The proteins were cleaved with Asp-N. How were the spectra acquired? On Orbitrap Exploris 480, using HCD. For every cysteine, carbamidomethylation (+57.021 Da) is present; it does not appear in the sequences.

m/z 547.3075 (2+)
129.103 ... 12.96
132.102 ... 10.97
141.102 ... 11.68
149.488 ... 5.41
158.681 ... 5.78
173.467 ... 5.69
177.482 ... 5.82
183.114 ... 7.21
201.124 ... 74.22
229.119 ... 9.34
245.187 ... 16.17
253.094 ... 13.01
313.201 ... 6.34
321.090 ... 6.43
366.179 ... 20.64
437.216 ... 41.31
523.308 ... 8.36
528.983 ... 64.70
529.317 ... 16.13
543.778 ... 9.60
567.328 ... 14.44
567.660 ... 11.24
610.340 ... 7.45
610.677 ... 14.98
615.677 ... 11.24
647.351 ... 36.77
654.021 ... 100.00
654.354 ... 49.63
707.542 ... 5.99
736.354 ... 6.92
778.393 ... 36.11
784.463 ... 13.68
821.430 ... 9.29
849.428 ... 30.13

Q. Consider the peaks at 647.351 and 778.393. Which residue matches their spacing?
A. The spacing of 131.042 matches methionine (M), whose residue mass is 131.040.

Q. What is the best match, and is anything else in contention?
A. DHLAPLMALL
Confidence: 99%

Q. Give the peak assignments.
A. 132.10 = y1, 245.19 = y2, 253.09 = b2, 366.18 = b3, 437.22 = b4, 647.35 = b6, 778.39 = b7, 849.43 = b8, 821.43 = a8

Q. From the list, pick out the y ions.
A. y1 and y2.